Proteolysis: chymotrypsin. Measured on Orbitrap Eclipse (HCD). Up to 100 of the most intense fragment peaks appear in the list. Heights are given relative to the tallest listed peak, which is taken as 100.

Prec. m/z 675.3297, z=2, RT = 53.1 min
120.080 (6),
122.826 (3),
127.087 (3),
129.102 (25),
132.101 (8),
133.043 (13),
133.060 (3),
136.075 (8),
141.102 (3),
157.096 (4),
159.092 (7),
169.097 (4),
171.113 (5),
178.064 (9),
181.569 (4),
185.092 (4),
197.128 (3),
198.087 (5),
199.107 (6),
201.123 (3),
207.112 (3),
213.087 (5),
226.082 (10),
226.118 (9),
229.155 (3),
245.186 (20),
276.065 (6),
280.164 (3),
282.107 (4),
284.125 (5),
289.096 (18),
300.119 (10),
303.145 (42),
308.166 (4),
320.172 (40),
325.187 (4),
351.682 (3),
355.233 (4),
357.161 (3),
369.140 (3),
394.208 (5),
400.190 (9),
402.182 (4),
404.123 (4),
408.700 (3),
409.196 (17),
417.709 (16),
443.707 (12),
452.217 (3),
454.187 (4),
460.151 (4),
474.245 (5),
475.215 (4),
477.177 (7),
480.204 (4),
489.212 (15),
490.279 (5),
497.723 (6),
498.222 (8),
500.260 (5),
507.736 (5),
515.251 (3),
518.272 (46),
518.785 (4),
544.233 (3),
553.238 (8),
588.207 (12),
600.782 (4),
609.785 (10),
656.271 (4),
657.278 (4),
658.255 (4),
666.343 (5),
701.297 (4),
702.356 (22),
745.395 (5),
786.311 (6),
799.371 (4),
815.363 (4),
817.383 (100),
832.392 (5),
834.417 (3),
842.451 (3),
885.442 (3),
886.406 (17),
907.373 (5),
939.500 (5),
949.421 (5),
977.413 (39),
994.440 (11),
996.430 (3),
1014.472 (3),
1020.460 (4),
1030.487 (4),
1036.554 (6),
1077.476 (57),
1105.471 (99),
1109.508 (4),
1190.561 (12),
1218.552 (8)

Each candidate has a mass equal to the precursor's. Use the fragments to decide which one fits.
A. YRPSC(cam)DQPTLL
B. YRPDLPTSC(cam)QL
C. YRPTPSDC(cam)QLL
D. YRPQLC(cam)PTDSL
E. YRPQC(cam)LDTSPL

C, peptide YRPTPSDC(cam)QLL. In terms of matched b and y ions, the counts are 10 for A, 5 for B, 17 for C, 5 for D and 6 for E.

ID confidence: confident
Peak labels: 132.10 y1 | 133.04 Imm-C(cam) | 136.08 Imm-Y | 157.10 int. PS-CO | 171.11 int. PT-CO | 185.09 int. PS | 199.11 int. PT | 245.19 y2 | 276.07 int. DC(cam) | 282.11 int. PSD-H2O | 289.10 int. C(cam)Q | 300.12 int. PSD | 303.15 b2-NH3 | 308.17 b5 2+ | 320.17 b2 | 351.68 b6 2+ | 355.23 y3-H2O | 402.18 int. C(cam)QL | 404.12 int. DC(cam)Q | 409.20 b7 2+ | 460.15 int. PSDC(cam) | 480.20 b8-H2O 2+ | 489.21 b8 2+ | 490.28 a4 | 498.22 int. PTPSD | 500.26 b4-H2O | 518.27 b4 | 544.23 b9-H2O 2+ | 553.24 b9 2+ | 588.21 int. PSDC(cam)Q | 600.78 b10-H2O 2+ | 609.79 b10 2+ | 702.36 b6 | 799.37 b7-H2O | 815.36 y7-NH3 | 817.38 b7 | 832.39 y7 | 949.42 a8 | 977.41 b8 | 1030.49 y9 | 1077.48 a9 | 1105.47 b9 | 1190.56 a10 | 1218.55 b10